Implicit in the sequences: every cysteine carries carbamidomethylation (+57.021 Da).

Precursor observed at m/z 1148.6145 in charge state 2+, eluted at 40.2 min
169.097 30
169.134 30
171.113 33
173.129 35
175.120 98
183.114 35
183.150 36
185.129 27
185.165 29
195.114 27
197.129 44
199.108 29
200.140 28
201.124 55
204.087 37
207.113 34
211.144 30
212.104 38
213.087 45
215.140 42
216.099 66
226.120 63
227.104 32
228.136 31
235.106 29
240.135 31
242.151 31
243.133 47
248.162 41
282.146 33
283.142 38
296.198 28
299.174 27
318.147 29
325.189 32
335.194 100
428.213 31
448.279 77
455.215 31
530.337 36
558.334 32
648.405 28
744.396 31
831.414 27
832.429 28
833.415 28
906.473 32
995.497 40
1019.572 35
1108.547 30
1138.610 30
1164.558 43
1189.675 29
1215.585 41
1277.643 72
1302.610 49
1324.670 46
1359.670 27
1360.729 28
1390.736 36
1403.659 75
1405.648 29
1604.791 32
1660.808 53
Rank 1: KTSQIGESFEGILEETVISTK
Probability: 0.99
Alternatives: n/a
Calculated monoisotopic mass: 2295.1846 Da
Intensity explained: 28%
Cleavages seen: 11 of 20
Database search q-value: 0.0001
Protein match: Internexin neuronal intermediate filament protein alpha (INA, H0V286)
Protein positions: 463-483
Species: Cavia porcellus
Measured neutral mass: 2295.214 Da
Stretches of unproven order: K1-I5, G6-E7, F9-E10, T16-V17, T20-K21
Assignments: 335.19 y3 | 448.28 y4 | 1277.64 b12 | 1164.56 b11 | 248.16 y2 | 530.34 a5 | 1390.74 b13 | 1019.57 y9 | 558.33 b5 | 906.47 y8 | 744.40 b7 | 428.21 b4-NH3 | 1189.68 y11 | 648.41 y6 | 832.43 y15-H2O^2 | 299.17 b3-H2O | 831.41 b8

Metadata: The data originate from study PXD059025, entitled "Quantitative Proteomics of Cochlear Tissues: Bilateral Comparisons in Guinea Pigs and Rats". The study covers Rattus norvegicus and Cavia porcellus. Recorded for this sample: run type: fraction series; material: cochlea (whole tissue); health: healthy; extract: SDS-PAGE in-gel trypsin digest; fraction: gel slice 4. Protease used: trypsin. Setup: Q Exactive, HCD.